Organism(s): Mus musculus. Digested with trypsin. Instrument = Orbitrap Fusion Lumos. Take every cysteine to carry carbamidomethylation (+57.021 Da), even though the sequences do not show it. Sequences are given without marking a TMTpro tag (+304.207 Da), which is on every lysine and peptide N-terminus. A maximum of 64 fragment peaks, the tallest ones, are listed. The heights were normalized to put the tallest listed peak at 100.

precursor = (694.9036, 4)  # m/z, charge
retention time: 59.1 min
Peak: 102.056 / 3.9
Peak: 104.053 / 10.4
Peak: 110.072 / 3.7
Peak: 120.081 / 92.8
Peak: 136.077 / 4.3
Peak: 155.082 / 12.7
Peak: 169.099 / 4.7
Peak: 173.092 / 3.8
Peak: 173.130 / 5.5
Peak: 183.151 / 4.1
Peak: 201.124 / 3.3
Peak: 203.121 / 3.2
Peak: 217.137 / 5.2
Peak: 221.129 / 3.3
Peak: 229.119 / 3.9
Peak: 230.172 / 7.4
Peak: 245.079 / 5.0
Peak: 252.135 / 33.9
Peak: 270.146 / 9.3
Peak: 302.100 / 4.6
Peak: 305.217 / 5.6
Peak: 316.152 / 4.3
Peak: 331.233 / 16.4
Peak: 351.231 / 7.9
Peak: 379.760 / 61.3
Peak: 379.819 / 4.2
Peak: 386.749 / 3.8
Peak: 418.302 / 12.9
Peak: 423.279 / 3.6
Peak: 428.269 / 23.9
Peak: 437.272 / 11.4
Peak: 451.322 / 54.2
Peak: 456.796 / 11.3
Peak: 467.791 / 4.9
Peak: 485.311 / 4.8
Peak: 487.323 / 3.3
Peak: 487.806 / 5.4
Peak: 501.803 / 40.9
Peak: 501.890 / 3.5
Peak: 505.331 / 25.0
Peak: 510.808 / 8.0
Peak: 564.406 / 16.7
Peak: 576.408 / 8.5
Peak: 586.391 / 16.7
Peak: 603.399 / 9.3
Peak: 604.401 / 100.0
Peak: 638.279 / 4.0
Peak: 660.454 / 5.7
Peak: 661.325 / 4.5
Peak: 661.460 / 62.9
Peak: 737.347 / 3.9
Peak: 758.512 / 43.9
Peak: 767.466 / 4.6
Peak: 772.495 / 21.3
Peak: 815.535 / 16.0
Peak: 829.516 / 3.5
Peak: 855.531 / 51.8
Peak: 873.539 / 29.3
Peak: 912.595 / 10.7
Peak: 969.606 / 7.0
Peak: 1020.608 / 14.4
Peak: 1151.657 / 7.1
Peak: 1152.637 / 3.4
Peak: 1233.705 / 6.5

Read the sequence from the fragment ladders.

For precursor m/z 694.9036 and charge 4+: neutral mass 2775.585 Da.

y ions: C-terminus first, starting mass water plus a proton (19.018):
y1 451.322: +432.304 = K(+304.21)
y2 564.406: +113.084 = L/I
y3 661.460: +97.054 = P
y4 758.512: +97.052 = P
y5 815.535: +57.023 = G
y6 912.595: +97.060 = P
y7 969.606: +57.011 = G
Taking the last y ion from MH+ leaves 1806.99 = residues not identified by this step

b ladder, read from the N-terminal end, beginning with a proton (1.007):
b1 418.302: +417.295 = L/I with the terminal +304.21
b2 505.331: +87.029 = S
b3 604.401: +99.070 = V
b5 772.495: +168.094 = possibly A + P
b6 873.539: +101.044 = T
b7 1020.608: +147.069 = F
b8 1151.657: +131.049 = M

Joining the ladders at b 1151.657 and y 969.606: 656.34 = residues not identified by this step

So far the sequence reads LSV<gap 168.094>TFM<gap 656.34>GPGPPLK, with masses in place of the unread parts. L is written for L/I.

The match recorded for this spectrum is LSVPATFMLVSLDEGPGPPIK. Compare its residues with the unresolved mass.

168.094 = PA (calculated 168.090)
656.34 = LVSLDE (calculated 656.338)
The peptide's calculated mass is 2775.574 Da.

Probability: 99%
Ions assigned:
- 604.401: b(3)
- 120.081: imm F
- 661.460: y(3)
- 379.760: y(4)++
- 451.322: y(1)
- 855.531: b(6)-H2O
- 758.512: y(4)
- 252.135: int PGP
- 873.539: b(6)
- 505.331: b(2)
- 772.495: b(5)
- 564.406: y(2)
- 586.391: b(3)-H2O
- 331.233: y(3)++
- 815.535: y(5)
- 1020.608: b(7)
- 418.302: b(1)
- 155.082: int GP
- 456.796: y(6)++
- 912.595: y(6)
- 104.053: imm M
- 270.146: int PAT
- 576.408: a(3)
- 1151.657: b(8)
- 969.606: y(7)
- 305.217: cleaved tag
- 173.130: int SL-CO
- 245.079: int DE
- 485.311: y(7)++
- 169.099: int PA
- 302.100: int DEG
- 316.152: int SLD
- 229.119: int LD
- 102.056: imm E
- 173.092: int AT
- 201.124: int SL
- 487.323: b(2)-H2O